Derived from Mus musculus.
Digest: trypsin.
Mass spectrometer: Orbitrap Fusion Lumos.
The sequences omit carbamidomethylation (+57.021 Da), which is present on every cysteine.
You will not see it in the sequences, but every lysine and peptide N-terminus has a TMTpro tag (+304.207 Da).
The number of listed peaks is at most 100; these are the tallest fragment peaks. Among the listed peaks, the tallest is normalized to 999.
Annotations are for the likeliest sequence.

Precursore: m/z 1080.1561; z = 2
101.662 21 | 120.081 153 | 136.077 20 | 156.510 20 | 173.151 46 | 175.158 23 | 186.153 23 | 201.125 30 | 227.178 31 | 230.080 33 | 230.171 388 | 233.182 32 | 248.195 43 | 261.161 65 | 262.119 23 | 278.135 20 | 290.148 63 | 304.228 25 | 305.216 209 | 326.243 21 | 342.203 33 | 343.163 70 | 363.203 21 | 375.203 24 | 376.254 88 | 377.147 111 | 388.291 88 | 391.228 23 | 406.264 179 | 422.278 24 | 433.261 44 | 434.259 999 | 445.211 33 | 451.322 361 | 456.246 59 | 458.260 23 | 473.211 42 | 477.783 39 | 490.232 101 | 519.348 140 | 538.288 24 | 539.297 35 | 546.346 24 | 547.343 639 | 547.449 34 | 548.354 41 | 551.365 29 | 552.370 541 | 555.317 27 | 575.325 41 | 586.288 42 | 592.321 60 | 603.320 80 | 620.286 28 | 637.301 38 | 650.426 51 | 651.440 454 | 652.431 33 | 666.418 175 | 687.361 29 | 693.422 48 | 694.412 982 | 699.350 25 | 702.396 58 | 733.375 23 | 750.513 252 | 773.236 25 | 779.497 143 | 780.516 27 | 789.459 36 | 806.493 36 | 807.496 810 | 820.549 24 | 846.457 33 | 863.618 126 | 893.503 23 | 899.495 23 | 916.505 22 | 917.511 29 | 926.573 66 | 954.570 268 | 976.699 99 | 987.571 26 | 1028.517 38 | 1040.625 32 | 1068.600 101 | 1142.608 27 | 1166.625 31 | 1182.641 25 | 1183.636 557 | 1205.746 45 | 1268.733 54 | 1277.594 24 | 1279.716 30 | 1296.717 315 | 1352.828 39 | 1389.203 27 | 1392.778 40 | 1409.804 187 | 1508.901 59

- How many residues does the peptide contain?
  The peptide is 13 residues long.

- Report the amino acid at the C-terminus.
  Lysine, written K.

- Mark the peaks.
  {"451.322": "y(1) +K", "552.370": "y(2) +T", "651.440": "y(3) +V", "750.513": "y(4) +V", "1205.746": "y(8)", "1352.828": "y(9) +F", "434.259": "b(1) +E", "547.343": "b(2) +I", "694.412": "b(3) +F", "807.496": "b(4) +L", "954.570": "b(5) +F", "1068.600": "b(6) +N", "1183.636": "b(7) +D", "1296.717": "b(8) +L", "1409.804": "b(9) +L", "1392.778": "b(9)-NH3", "406.264": "a(1)", "519.348": "a(2)", "666.418": "a(3)", "779.497": "a(4)", "926.573": "a(5)", "1268.733": "a(8)", "201.125": "int. VT", "227.178": "int. LL", "230.080": "int. ND", "261.161": "int. IF", "262.119": "int. FN", "326.243": "int. LLV", "342.203": "int. DLL", "343.163": "int. NDL", "375.203": "int. LFN", "377.147": "int. FND", "456.246": "int. NDLL", "490.232": "int. LFND", "120.081": "immonium F", "305.216": "cleaved tag"}

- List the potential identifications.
  EIFLFNDLLVVTK
Chance of being right: 99%
Close rivals: none in contention

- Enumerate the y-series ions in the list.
  y1, y2, y3, y4, y8 and y9.

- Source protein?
  IQ motif and SEC7 domain-containing protein 1 (Iqsec1, Q8R0S2), residues 775 to 787.